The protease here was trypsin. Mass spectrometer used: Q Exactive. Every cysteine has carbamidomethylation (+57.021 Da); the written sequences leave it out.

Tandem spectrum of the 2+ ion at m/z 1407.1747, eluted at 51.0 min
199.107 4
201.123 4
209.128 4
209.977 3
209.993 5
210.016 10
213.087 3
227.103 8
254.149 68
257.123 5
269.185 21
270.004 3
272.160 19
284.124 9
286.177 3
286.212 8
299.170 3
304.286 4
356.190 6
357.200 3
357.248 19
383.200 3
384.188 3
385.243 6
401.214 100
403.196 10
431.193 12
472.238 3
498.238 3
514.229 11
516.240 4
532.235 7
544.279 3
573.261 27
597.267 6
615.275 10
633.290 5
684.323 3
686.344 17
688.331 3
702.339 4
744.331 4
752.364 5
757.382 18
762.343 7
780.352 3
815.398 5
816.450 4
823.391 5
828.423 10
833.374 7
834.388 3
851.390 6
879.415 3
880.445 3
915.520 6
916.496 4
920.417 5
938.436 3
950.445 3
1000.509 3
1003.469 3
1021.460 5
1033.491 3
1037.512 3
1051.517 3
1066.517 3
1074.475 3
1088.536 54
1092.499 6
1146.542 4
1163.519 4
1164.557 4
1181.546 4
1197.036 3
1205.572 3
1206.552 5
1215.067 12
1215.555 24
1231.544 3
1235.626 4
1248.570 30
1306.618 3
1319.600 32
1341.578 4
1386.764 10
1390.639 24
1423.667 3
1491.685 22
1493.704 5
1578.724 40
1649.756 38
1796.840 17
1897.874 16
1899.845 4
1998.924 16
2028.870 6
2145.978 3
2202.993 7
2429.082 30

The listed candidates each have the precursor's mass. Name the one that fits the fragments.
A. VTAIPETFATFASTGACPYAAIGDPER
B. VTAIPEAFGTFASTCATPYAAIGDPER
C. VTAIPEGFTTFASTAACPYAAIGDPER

The answer is VTAIPEGFTTFASTAACPYAAIGDPER, option C.

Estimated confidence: 99%
Peak labels: y3 at 401.214 | y4 at 516.240 | y5 at 573.261 | y6 at 686.344 | y7 at 757.382 | y8 at 828.423 | y10 at 1088.536 | y11 at 1248.570 | y12 at 1319.600 | y13 at 1390.639 | y14 at 1491.685 | y15 at 1578.724 | y16 at 1649.756 | y17 at 1796.840 | y18 at 1897.874 | y19 at 1998.924 | y20 at 2145.978 | y21 at 2202.993 | y23 at 2429.082 | y23 2+ at 1215.067 | b2 at 201.123 | b3 at 272.160 | b4 at 385.243 | b12 at 1235.626 | y3-H2O at 383.200 | y3-NH3 at 384.188 | y11-NH3 at 1231.544 | y23-NH3 2+ at 1206.552 | b3-H2O at 254.149 | a4 at 357.248 | PE-CO internal at 199.107 | DP internal at 213.087 | PE internal at 227.103 | PEG internal at 284.124 | TAI internal at 286.177 | PYAA internal at 403.196 | PEGF internal at 431.193 | PEGFT internal at 532.235 | PEGFTT internal at 633.290